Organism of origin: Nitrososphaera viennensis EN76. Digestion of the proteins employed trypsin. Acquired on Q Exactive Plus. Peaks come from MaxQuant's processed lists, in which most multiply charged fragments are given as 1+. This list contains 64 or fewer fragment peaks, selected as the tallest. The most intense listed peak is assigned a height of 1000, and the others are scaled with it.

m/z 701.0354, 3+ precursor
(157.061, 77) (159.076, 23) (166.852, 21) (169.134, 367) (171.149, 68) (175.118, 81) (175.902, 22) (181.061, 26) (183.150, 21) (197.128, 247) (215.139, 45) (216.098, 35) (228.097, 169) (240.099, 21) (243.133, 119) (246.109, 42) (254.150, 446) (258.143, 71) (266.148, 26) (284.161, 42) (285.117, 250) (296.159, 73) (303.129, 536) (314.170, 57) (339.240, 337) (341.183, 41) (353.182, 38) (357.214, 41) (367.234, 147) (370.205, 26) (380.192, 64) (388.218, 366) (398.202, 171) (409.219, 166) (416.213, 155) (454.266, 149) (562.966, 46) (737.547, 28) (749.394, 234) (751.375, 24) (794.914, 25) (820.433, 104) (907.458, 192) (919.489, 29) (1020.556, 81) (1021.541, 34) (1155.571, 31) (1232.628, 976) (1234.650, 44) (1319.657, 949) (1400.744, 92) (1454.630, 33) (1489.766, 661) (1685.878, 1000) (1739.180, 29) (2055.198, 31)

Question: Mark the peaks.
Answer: 175.118 [y1 +R] | 409.219 [y3 +FS] | 749.394 [y6 +PKD] | 820.433 [y7 +A] | 907.458 [y8 +S] | 1020.556 [y9 +L] | 1232.628 [y11 +PD] | 1319.657 [y12 +S] | 1489.766 [y14 +GI] | 794.914 [y15^2+ +V] | 1685.878 [y16 +P] | 246.109 [b3 +SSA] | 303.129 [b4 +G] | 416.213 [b5 +L] | 919.489 [y18-H2O^2+] | 157.061 [b2-H2O] | 228.097 [b3-H2O] | 285.117 [b4-H2O] | 398.202 [b5-H2O] | 388.218 [a5] | 159.076 [internal SA] | 169.134 [internal PV-CO] | 197.128 [internal PV] | 216.098 [internal SAG] | 254.150 [internal PVG] | 258.143 [internal GIS] | 341.183 [internal PKD] | 357.214 [internal VGIS] | 367.234 [internal GLPV] | 454.266 [internal PVGIS]

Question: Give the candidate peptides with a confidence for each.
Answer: {"SSAGLPVGISPDLSAPKDFSR": 0.99}

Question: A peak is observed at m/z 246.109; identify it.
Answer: The peak at m/z 246.109 is the ion b3, which here means the first 3 residues (SSA), charge 1+.